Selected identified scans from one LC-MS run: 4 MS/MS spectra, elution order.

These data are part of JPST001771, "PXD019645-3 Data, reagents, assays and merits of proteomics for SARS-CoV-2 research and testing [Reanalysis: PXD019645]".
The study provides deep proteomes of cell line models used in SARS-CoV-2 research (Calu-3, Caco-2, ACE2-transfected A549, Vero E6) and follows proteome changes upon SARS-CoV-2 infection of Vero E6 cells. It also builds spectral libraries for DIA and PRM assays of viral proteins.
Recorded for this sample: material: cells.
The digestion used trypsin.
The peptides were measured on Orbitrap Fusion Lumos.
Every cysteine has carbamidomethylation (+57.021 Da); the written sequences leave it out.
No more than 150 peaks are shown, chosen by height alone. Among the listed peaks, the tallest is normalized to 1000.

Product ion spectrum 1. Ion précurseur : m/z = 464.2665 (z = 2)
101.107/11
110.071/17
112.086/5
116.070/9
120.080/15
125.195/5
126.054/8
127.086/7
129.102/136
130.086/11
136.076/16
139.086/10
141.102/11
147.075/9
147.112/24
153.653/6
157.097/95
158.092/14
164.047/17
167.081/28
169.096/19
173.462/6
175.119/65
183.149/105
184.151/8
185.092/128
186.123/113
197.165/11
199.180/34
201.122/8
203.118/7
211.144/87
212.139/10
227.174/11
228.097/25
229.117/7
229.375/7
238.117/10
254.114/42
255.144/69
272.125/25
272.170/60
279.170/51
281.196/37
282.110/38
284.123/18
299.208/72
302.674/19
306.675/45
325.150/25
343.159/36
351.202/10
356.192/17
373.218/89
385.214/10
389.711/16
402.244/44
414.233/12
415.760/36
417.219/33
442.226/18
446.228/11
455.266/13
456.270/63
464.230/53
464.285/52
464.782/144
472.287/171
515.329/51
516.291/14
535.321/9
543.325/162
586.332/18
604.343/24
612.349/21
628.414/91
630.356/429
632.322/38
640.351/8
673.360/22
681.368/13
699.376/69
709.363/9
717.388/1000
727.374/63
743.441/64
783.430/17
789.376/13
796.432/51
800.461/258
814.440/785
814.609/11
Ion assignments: 112.086 -> imm. R-NH3, 157.097 -> PS-CO internal, 158.092 -> y1-NH3, 167.081 -> PS-H2O internal, 175.119 -> y1, 183.149 -> a2, 184.151 -> a2 13C, 185.092 -> PS internal, 201.122 -> VT internal, 211.144 -> b2, 254.114 -> PSS-H2O internal, 255.144 -> y2-NH3, 272.125 -> PSS internal, 272.170 -> y2, 306.675 -> y6-H2O++, 343.159 -> PSSA internal, 356.192 -> y3-NH3, 373.218 -> y3, 442.226 -> PSSAV internal, 455.266 -> precursor-H2O++, 472.287 -> y4, 543.325 -> y5, 612.349 -> y6-H2O, 630.356 -> y6, 699.376 -> y7-H2O, 717.388 -> y7, 796.432 -> y8-H2O, 814.440 -> y8
Match: LPSSAVTPR
Conf.: secure
Cleavages seen: 8 of 8 | Observed mass: 926.518 Da | Stretches of unproven order: none

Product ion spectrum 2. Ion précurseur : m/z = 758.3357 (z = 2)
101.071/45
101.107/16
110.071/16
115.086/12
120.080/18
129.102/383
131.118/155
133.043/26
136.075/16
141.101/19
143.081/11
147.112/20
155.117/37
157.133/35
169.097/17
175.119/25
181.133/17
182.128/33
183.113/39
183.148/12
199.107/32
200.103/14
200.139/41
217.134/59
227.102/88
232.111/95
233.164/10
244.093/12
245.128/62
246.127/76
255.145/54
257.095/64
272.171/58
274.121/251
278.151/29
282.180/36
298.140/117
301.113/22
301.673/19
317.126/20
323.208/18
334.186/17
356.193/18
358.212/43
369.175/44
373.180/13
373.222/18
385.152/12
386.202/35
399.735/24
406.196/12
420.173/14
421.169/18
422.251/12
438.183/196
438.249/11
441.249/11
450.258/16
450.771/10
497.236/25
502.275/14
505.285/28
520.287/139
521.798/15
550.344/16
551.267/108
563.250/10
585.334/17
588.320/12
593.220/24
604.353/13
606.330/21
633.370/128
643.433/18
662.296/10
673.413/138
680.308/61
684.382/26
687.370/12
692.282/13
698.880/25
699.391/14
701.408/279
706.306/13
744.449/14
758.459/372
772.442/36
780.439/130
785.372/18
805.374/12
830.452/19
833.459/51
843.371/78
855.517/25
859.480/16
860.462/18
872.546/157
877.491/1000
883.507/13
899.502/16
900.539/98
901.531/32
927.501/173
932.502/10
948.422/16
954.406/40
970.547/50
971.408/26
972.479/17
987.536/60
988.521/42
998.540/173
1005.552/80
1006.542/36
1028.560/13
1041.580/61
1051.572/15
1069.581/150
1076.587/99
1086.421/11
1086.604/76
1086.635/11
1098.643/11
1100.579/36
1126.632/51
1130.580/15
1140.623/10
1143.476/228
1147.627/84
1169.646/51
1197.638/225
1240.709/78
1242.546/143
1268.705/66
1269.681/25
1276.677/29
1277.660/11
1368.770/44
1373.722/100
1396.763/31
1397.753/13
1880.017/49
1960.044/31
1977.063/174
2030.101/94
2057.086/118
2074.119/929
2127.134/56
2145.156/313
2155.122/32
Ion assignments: 101.071 -> imm. Q, 101.107 -> imm. K, 129.102 -> y1-H2O, 133.043 -> imm. C(cam), 136.075 -> imm. Y, 147.112 -> y1, 246.127 -> a2, 274.121 -> b2, 278.151 -> y2, 420.173 -> y3-H2O, 438.183 -> y3, 551.267 -> y4, 662.296 -> y5-H2O, 680.308 -> y5, 843.371 -> y6, 954.406 -> y7-NH3, 1143.476 -> y9, 1242.546 -> y10
Match: LCVGDQYEICMK
Conf.: probable
Cleavages seen: 8 of 11 | Observed mass: 1514.657 Da | Stretches of unproven order: L1-C2, G4-Q6

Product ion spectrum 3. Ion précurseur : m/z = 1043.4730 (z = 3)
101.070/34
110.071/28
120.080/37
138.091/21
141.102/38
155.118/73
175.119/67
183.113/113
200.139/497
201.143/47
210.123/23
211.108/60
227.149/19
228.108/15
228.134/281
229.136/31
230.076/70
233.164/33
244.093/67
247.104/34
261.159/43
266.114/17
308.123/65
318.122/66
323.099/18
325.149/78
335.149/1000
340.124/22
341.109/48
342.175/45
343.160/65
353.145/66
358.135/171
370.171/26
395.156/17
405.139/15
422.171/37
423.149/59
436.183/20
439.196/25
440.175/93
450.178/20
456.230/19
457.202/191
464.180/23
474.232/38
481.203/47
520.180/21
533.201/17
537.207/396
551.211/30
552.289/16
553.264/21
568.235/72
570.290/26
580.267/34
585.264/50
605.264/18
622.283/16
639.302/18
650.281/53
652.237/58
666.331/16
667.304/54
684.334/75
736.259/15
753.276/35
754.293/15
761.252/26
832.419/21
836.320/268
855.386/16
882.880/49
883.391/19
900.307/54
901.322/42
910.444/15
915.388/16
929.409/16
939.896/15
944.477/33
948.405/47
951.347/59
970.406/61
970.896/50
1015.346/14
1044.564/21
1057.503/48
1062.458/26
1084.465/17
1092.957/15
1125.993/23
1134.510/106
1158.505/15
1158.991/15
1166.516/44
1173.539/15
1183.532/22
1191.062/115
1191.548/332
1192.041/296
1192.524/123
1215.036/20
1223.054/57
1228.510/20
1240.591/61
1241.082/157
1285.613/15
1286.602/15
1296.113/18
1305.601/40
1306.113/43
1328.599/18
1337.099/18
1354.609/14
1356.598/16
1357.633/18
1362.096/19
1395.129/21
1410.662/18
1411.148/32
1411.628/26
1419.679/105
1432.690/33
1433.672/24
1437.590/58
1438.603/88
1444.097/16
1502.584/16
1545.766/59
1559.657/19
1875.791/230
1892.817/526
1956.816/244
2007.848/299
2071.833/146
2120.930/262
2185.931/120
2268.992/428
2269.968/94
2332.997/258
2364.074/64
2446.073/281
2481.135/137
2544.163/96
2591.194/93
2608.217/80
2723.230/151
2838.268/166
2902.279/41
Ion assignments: 101.070 -> imm. Q, 120.080 -> imm. F, 175.119 -> y1, 200.139 -> a2, 201.143 -> a2 13C, 210.123 -> b2-H2O, 211.108 -> b2-NH3, 228.134 -> b2, 229.136 -> b2 13C, 318.122 -> y2-NH3, 325.149 -> b3-NH3, 335.149 -> y2, 342.175 -> b3, 343.160 -> LND internal, 358.135 -> NDQ internal, 439.196 -> b4-H2O, 440.175 -> b4-NH3, 450.178 -> y3, 456.230 -> QGNR internal, 457.202 -> b4, 520.180 -> y4-NH3, 537.207 -> y4, 568.235 -> b5-NH3, 585.264 -> b5, 652.237 -> y5, 666.331 -> b6-H2O, 667.304 -> b6-NH3, 684.334 -> b6, 736.259 -> y6-NH3, 753.276 -> y6, 836.320 -> y7-CH4SO, 900.307 -> y7, 944.477 -> b8, 951.347 -> y8-CH4SO, 970.406 -> y16-NH3++, 1015.346 -> y8, 1084.465 -> y18-NH3++, 1092.957 -> y18++, 1166.516 -> y19++, 1223.054 -> y20++, 1437.590 -> y12-CH4SO, 1438.603 -> y12-CH4SO 13C, 1892.817 -> y16-CH4SO, 1956.816 -> y16, 2007.848 -> y17-CH4SO, 2071.833 -> y17, 2120.930 -> y18-CH4SO, 2544.163 -> y21, 2608.217 -> y22-CH4SO, 2723.230 -> y23-CH4SO
Match: NLNDQVLFIDQGNRPLFEDM(ox)TDSDCR
Conf.: secure
Cleavages seen: 17 of 25 | Observed mass: 3127.397 Da | Stretches of unproven order: N1-L2, Q11-E18

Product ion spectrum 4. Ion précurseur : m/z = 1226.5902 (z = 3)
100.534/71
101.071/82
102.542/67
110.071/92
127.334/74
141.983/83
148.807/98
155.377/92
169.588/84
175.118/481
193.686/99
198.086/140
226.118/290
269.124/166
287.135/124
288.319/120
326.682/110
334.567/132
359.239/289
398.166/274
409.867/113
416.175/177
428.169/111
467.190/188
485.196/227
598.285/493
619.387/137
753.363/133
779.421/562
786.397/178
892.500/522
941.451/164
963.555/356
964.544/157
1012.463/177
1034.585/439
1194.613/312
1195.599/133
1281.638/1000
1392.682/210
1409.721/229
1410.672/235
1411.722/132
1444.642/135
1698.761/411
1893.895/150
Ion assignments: 101.071 -> a2, 110.071 -> imm. H, 175.118 -> y1, 226.118 -> PQ internal, 269.124 -> b4-H2O, 287.135 -> b4, 359.239 -> y3, 398.166 -> b5-H2O, 416.175 -> b5, 485.196 -> b6-H2O, 598.285 -> b7-H2O, 619.387 -> y5, 779.421 -> y6, 786.397 -> b9, 892.500 -> y7, 963.555 -> y8, 1034.585 -> y9, 1194.613 -> y10, 1281.638 -> y11, 1392.682 -> y12-NH3, 1409.721 -> y12, 1698.761 -> y14
Match: AGGTESIVAAMTQHLTSPQVCEQSCAALCFLALR
Conf.: probable
Cleavages seen: 14 of 33 | Observed mass: 3676.749 Da | Stretches of unproven order: A1-T4, S6-A9, A10-V20, C21-E22, F30-L31, A32-L33